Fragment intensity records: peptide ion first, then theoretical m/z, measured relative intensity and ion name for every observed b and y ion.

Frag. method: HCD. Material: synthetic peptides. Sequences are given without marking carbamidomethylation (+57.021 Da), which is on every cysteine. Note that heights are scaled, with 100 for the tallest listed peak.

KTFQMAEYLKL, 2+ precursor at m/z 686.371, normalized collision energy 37
<pre>
m/z=132.102 | relInt=3.7 | label=y1
m/z=230.150 | relInt=13.4 | label=b2
m/z=260.197 | relInt=100.0 | label=y2
m/z=318.662 | relInt=1.3 | label=b5 2+
m/z=333.197 | relInt=6.2 | label=y5 2+
m/z=373.281 | relInt=11.9 | label=y3
m/z=505.277 | relInt=10.3 | label=b4
m/z=536.344 | relInt=11.9 | label=y4
m/z=620.823 | relInt=1.2 | label=b10 2+
m/z=636.317 | relInt=16.7 | label=b5
m/z=665.387 | relInt=3.8 | label=y5
m/z=707.354 | relInt=18.9 | label=b6
m/z=736.424 | relInt=5.1 | label=y6
m/z=836.397 | relInt=49.9 | label=b7
m/z=867.464 | relInt=7.4 | label=y7
m/z=995.523 | relInt=3.8 | label=y8
m/z=999.460 | relInt=31.7 | label=b8
m/z=1112.544 | relInt=10.3 | label=b9
m/z=1142.591 | relInt=6.3 | label=y9
m/z=1243.639 | relInt=3.8 | label=y10
</pre>

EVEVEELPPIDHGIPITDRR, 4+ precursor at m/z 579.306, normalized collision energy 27
<pre>
m/z=166.114 | relInt=5.3 | label=y2 2+
m/z=175.119 | relInt=3.3 | label=y1
m/z=229.118 | relInt=25.3 | label=b2
m/z=331.220 | relInt=3.1 | label=y2
m/z=358.161 | relInt=16.0 | label=b3
m/z=379.219 | relInt=2.5 | label=y6 2+
m/z=457.229 | relInt=2.8 | label=b4
m/z=463.925 | relInt=6.9 | label=y12 3+
m/z=496.276 | relInt=100.0 | label=y13 3+
m/z=532.802 | relInt=10.6 | label=y9 2+
m/z=533.970 | relInt=12.9 | label=y14 3+
m/z=619.999 | relInt=6.0 | label=y16 3+
m/z=695.383 | relInt=25.7 | label=y12 2+
m/z=743.910 | relInt=67.8 | label=y13 2+
m/z=800.452 | relInt=8.6 | label=y14 2+
m/z=864.973 | relInt=5.1 | label=y15 2+
</pre>

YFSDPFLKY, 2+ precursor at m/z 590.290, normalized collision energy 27
<pre>
m/z=182.081 | relInt=9.5 | label=y1
m/z=310.176 | relInt=35.4 | label=y2
m/z=311.139 | relInt=46.6 | label=b2
m/z=334.194 | relInt=2.1 | label=y5 2+
m/z=391.708 | relInt=0.2 | label=y6 2+
m/z=398.171 | relInt=6.0 | label=b3
m/z=423.260 | relInt=9.0 | label=y3
m/z=499.753 | relInt=2.3 | label=b8 2+
m/z=508.758 | relInt=3.3 | label=y8 2+
m/z=513.198 | relInt=8.9 | label=b4
m/z=570.329 | relInt=2.7 | label=y4
m/z=610.251 | relInt=1.3 | label=b5
m/z=667.381 | relInt=68.3 | label=y5
m/z=757.319 | relInt=3.4 | label=b6
m/z=782.408 | relInt=9.6 | label=y6
m/z=869.440 | relInt=100.0 | label=y7
m/z=998.498 | relInt=3.5 | label=b8
m/z=1016.509 | relInt=26.4 | label=y8
</pre>

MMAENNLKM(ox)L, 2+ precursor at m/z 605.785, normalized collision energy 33
<pre>
m/z=132.102 | relInt=7.4 | label=y1
m/z=263.088 | relInt=100.0 | label=b2
m/z=279.137 | relInt=52.0 | label=y2
m/z=334.125 | relInt=35.9 | label=b3
m/z=407.232 | relInt=81.1 | label=y3
m/z=463.168 | relInt=4.1 | label=b4
m/z=520.316 | relInt=21.2 | label=y4
m/z=577.211 | relInt=3.5 | label=b5
m/z=634.359 | relInt=14.9 | label=y5
m/z=691.254 | relInt=4.4 | label=b6
m/z=748.402 | relInt=31.8 | label=y6
m/z=804.338 | relInt=11.2 | label=b7
m/z=877.445 | relInt=25.0 | label=y7
m/z=932.433 | relInt=5.2 | label=b8
m/z=948.482 | relInt=89.0 | label=y8
m/z=1079.522 | relInt=26.0 | label=y9
</pre>

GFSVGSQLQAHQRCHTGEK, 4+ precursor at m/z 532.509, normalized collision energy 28
<pre>
m/z=147.113 | relInt=3.4 | label=y1
m/z=205.097 | relInt=22.5 | label=b2
m/z=292.129 | relInt=10.3 | label=b3
m/z=333.177 | relInt=1.8 | label=y3
m/z=391.198 | relInt=1.9 | label=b4
m/z=434.225 | relInt=3.3 | label=y4
m/z=508.241 | relInt=4.1 | label=y8 2+
m/z=531.595 | relInt=3.6 | label=y13 3+
m/z=560.606 | relInt=9.7 | label=y14 3+
m/z=576.770 | relInt=5.4 | label=y9 2+
m/z=579.613 | relInt=100.0 | label=y15 3+
m/z=612.289 | relInt=11.8 | label=y10 2+
m/z=612.636 | relInt=25.9 | label=y16 3+
m/z=641.646 | relInt=42.7 | label=y17 3+
m/z=676.318 | relInt=20.8 | label=y11 2+
m/z=732.860 | relInt=25.2 | label=y12 2+
m/z=796.889 | relInt=9.2 | label=y13 2+
m/z=840.405 | relInt=8.0 | label=y14 2+
m/z=868.916 | relInt=75.1 | label=y15 2+
</pre>

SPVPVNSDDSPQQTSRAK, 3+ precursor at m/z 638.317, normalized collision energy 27
<pre>
m/z=147.113 | relInt=0.2 | label=y1
m/z=185.092 | relInt=10.9 | label=b2
m/z=218.150 | relInt=0.3 | label=y2
m/z=281.669 | relInt=0.1 | label=y5 2+
m/z=284.160 | relInt=13.1 | label=b3
m/z=345.698 | relInt=0.3 | label=y6 2+
m/z=374.251 | relInt=0.2 | label=y3
m/z=381.213 | relInt=0.5 | label=b4
m/z=458.254 | relInt=3.0 | label=y8 2+
m/z=461.283 | relInt=0.9 | label=y4
m/z=480.282 | relInt=0.4 | label=b5
m/z=501.770 | relInt=2.8 | label=y9 2+
m/z=559.283 | relInt=0.8 | label=y10 2+
m/z=562.331 | relInt=1.8 | label=y5
m/z=594.325 | relInt=0.2 | label=b6
m/z=616.797 | relInt=0.5 | label=y11 2+
m/z=660.313 | relInt=1.5 | label=y12 2+
m/z=681.357 | relInt=0.1 | label=b7
m/z=690.389 | relInt=2.1 | label=y6
m/z=717.334 | relInt=7.9 | label=y13 2+
m/z=766.869 | relInt=4.2 | label=y14 2+
m/z=796.384 | relInt=0.3 | label=b8
m/z=815.395 | relInt=100.0 | label=y15 2+
m/z=818.448 | relInt=0.7 | label=y7
m/z=848.400 | relInt=0.2 | label=b16 2+
m/z=864.929 | relInt=8.2 | label=y16 2+
m/z=883.919 | relInt=0.2 | label=b17 2+
m/z=911.411 | relInt=0.7 | label=b9
m/z=913.456 | relInt=0.3 | label=y17 2+
m/z=915.501 | relInt=1.4 | label=y8
m/z=998.443 | relInt=1.0 | label=b10
m/z=1002.533 | relInt=1.9 | label=y9
m/z=1117.560 | relInt=0.8 | label=y10
m/z=1223.554 | relInt=0.1 | label=b12
m/z=1232.587 | relInt=0.3 | label=y11
m/z=1319.619 | relInt=0.4 | label=y12
m/z=1433.661 | relInt=0.4 | label=y13
</pre>

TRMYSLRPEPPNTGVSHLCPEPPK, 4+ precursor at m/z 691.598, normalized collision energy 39
<pre>
m/z=147.113 | relInt=42.1 | label=y1
m/z=171.113 | relInt=14.1 | label=y3 2+
m/z=244.166 | relInt=83.3 | label=y2
m/z=284.160 | relInt=8.3 | label=y5 2+
m/z=341.218 | relInt=100.0 | label=y3
m/z=454.742 | relInt=8.2 | label=b7 2+
m/z=503.269 | relInt=7.3 | label=b8 2+
m/z=567.314 | relInt=9.6 | label=y5
m/z=567.790 | relInt=47.5 | label=b9 2+
m/z=596.302 | relInt=6.6 | label=b16 3+
m/z=616.316 | relInt=27.7 | label=b10 2+
m/z=641.988 | relInt=15.2 | label=b17 3+
m/z=679.683 | relInt=10.4 | label=b18 3+
m/z=721.864 | relInt=26.4 | label=b12 2+
m/z=727.344 | relInt=13.6 | label=y6
m/z=733.026 | relInt=6.5 | label=b19 3+
m/z=752.376 | relInt=7.6 | label=b6
m/z=772.388 | relInt=7.3 | label=b13 2+
m/z=800.899 | relInt=35.6 | label=b14 2+
m/z=840.428 | relInt=9.8 | label=y7
m/z=850.433 | relInt=24.7 | label=b15 2+
m/z=893.949 | relInt=49.0 | label=b16 2+
m/z=908.477 | relInt=7.0 | label=b7
m/z=962.478 | relInt=12.5 | label=b17 2+
m/z=1005.530 | relInt=10.2 | label=b8
m/z=1106.563 | relInt=5.7 | label=y20 2+
m/z=1134.572 | relInt=13.5 | label=b9
</pre>

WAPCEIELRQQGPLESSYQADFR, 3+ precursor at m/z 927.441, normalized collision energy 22
<pre>
m/z=175.119 | relInt=1.1 | label=y1
m/z=258.124 | relInt=29.1 | label=b2
m/z=322.187 | relInt=26.7 | label=y2
m/z=355.176 | relInt=0.8 | label=b3
m/z=437.214 | relInt=1.1 | label=y3
m/z=487.222 | relInt=1.0 | label=y8 2+
m/z=508.251 | relInt=3.3 | label=y4
m/z=515.207 | relInt=0.9 | label=b4
m/z=578.284 | relInt=3.0 | label=b9 2+
m/z=636.310 | relInt=4.9 | label=y5
m/z=642.314 | relInt=1.1 | label=b10 2+
m/z=644.250 | relInt=1.4 | label=b5
m/z=656.812 | relInt=8.7 | label=y11 2+
m/z=685.323 | relInt=7.1 | label=y12 2+
m/z=706.343 | relInt=3.4 | label=b11 2+
m/z=734.854 | relInt=2.2 | label=b12 2+
m/z=749.352 | relInt=2.7 | label=y13 2+
m/z=757.334 | relInt=2.2 | label=b6
m/z=783.380 | relInt=0.6 | label=b13 2+
m/z=799.373 | relInt=5.5 | label=y6
m/z=813.381 | relInt=3.0 | label=y14 2+
m/z=839.922 | relInt=2.6 | label=b14 2+
m/z=886.405 | relInt=8.4 | label=y7
m/z=891.432 | relInt=17.2 | label=y15 2+
m/z=904.443 | relInt=5.6 | label=b15 2+
m/z=947.959 | relInt=19.5 | label=b16 2+
m/z=947.974 | relInt=19.5 | label=y16 2+
m/z=973.437 | relInt=18.8 | label=y8
m/z=991.475 | relInt=1.6 | label=b17 2+
m/z=999.460 | relInt=2.8 | label=b8
m/z=1012.495 | relInt=20.0 | label=y17 2+
m/z=1069.037 | relInt=17.0 | label=y18 2+
m/z=1073.007 | relInt=0.9 | label=b18 2+
m/z=1102.480 | relInt=13.1 | label=y9
m/z=1133.559 | relInt=16.8 | label=y19 2+
m/z=1137.036 | relInt=1.7 | label=b19 2+
m/z=1155.562 | relInt=3.1 | label=b9
m/z=1213.574 | relInt=14.6 | label=y20 2+
m/z=1215.564 | relInt=1.7 | label=y10
m/z=1230.068 | relInt=3.4 | label=b21 2+
m/z=1262.100 | relInt=100.0 | label=y21 2+
m/z=1283.620 | relInt=1.7 | label=b10
m/z=1297.619 | relInt=5.7 | label=y22 2+
m/z=1312.617 | relInt=3.7 | label=y11
m/z=1369.638 | relInt=5.8 | label=y12
m/z=1411.679 | relInt=1.9 | label=b11
m/z=1468.700 | relInt=1.9 | label=b12
m/z=1497.697 | relInt=0.8 | label=y13
</pre>

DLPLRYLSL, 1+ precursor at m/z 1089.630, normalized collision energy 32
<pre>
m/z=219.134 | relInt=0.6 | label=y2
m/z=229.118 | relInt=1.1 | label=b2
m/z=326.171 | relInt=3.3 | label=b3
m/z=439.255 | relInt=0.7 | label=b4
m/z=495.281 | relInt=0.5 | label=y4
m/z=595.356 | relInt=8.1 | label=b5
m/z=651.382 | relInt=2.2 | label=y5
m/z=758.420 | relInt=2.1 | label=b6
m/z=861.519 | relInt=20.9 | label=y7
m/z=871.504 | relInt=2.3 | label=b7
m/z=958.536 | relInt=2.8 | label=b8
m/z=974.603 | relInt=100.0 | label=y8
</pre>

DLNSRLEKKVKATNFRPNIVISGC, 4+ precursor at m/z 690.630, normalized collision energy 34
<pre>
m/z=179.048 | relInt=100.0 | label=y1
m/z=229.118 | relInt=8.0 | label=b2
m/z=236.070 | relInt=34.7 | label=y2
m/z=323.102 | relInt=15.9 | label=y3
m/z=343.161 | relInt=2.4 | label=b3
m/z=436.186 | relInt=2.2 | label=y4
m/z=495.291 | relInt=2.7 | label=b13 3+
m/z=542.809 | relInt=5.9 | label=b9 2+
m/z=592.343 | relInt=9.3 | label=b10 2+
m/z=634.362 | relInt=1.0 | label=b16 3+
m/z=648.339 | relInt=1.7 | label=y6
m/z=689.351 | relInt=1.5 | label=y12 2+
m/z=691.909 | relInt=4.8 | label=b12 2+
m/z=704.727 | relInt=11.1 | label=b18 3+
m/z=742.422 | relInt=19.4 | label=b19 3+
m/z=742.433 | relInt=19.4 | label=b13 2+
m/z=775.445 | relInt=26.2 | label=b20 3+
m/z=813.139 | relInt=8.9 | label=b21 3+
m/z=828.421 | relInt=4.1 | label=b7
m/z=842.150 | relInt=4.6 | label=b22 3+
m/z=861.157 | relInt=2.2 | label=b23 3+
m/z=956.516 | relInt=2.8 | label=b8
m/z=1056.587 | relInt=2.3 | label=b18 2+
m/z=1084.611 | relInt=2.3 | label=b9
m/z=1113.129 | relInt=4.3 | label=b19 2+
m/z=1162.663 | relInt=5.5 | label=b20 2+
m/z=1183.679 | relInt=1.3 | label=b10
</pre>